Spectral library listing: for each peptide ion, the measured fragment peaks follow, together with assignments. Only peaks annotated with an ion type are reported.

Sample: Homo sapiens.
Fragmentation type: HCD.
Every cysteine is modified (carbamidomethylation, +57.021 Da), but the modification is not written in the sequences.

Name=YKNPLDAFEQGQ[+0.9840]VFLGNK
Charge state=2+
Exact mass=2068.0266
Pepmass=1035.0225
mz	Height	assignment
120.081	575	F immonium
129.102	880	y1-H2O
136.076	271	Y immonium
147.113	144	y1
219.149	267	int. VF-CO
247.144	257	int. VF
261.155	120	y2
292.165	479	b2
318.177	569	y3
389.181	152	b3-NH3
406.208	1000	b3
431.259	423	y4
440.213	106	int. NPLD
578.333	463	y5
677.396	137	y6
713.358	91	b6-H2O
731.372	419	b6
802.415	99	b7
832.420	126	y15++
832.915	231	y15++ M+1
863.469	311	y8
889.435	272	y16++
1026.507	115	p-NH3++
1078.530	113	b9
1120.562	382	y10
1206.573	100	b10
1245.585	91	b11-H2O
1267.635	528	y11
1338.683	586	y12
1453.695	130	y13
1454.694	136	y13 M+1
1491.722	122	b13
1663.830	774	y15
1777.886	113	y16
1778.876	235	y16 M+1
END
Reliability: very strong, 99%

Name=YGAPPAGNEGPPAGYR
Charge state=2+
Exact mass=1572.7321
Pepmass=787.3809
mz	Height	assignment
136.078	14	Y immonium
175.121	15	y1
221.094	68	b2
266.154	14	int. APP
292.131	13	b3
563.296	14	y5
593.292	48	y12++
641.819	1000	y13++
660.352	22	y6
677.346	15	y14++
717.382	82	y7
846.402	14	y8
1017.485	59	y10
1088.515	20	y11
1185.578	159	y12
1282.623	51	y13
END
Reliability: very strong, 99%